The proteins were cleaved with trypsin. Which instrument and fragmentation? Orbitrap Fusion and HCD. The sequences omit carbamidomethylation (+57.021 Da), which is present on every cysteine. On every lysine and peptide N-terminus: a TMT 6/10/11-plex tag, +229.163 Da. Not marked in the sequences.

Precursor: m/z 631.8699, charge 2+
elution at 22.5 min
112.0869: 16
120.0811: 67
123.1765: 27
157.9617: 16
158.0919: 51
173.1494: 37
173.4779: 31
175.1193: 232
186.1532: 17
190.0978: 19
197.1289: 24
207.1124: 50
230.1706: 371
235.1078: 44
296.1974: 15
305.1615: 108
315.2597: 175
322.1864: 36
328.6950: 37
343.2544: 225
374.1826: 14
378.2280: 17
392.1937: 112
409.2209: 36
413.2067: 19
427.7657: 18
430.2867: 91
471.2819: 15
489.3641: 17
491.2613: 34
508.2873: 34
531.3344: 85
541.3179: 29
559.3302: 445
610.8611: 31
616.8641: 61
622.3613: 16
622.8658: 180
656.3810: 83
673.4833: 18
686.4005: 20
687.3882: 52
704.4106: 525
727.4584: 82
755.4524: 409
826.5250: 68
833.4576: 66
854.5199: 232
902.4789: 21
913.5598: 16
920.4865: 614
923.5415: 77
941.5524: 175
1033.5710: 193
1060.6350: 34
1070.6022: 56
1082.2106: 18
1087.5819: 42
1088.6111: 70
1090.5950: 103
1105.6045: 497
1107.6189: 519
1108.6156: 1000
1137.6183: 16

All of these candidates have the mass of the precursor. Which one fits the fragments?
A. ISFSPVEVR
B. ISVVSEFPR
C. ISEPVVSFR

Answer: C
b and y ion matches: 6 for A, 6 for B and 15 for C.

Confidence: 0.99
Identified fragments: 175.12 [y1]; 322.19 [y2]; 409.22 [y3]; 508.29 [y4]; 704.41 [y6]; 833.46 [y7]; 920.49 [y8]; 343.25 [b1]; 430.29 [b2]; 559.33 [b3]; 656.38 [b4]; 755.45 [b5]; 854.52 [b6]; 941.55 [b7]; 1088.61 [b8]; 158.09 [y1-NH3]; 305.16 [y2-NH3]; 392.19 [y3-NH3]; 491.26 [y4-NH3]; 686.40 [y6-H2O]; 687.39 [y6-NH3]; 902.48 [y8-H2O]; 541.32 [b3-H2O]; 923.54 [b7-H2O]; 1070.60 [b8-H2O]; 315.26 [a1]; 531.33 [a3]; 727.46 [a5]; 826.53 [a6]; 913.56 [a7]; 622.87 [prec-H2O^2]; 197.13 [int PV]; 207.11 [int SF-CO]; 235.11 [int SF]; 296.20 [int PVV]; 413.21 [int SEPV]; 112.09 [imm(R-NH3)]; 120.08 [imm(F)]; 230.17 [cleaved tag]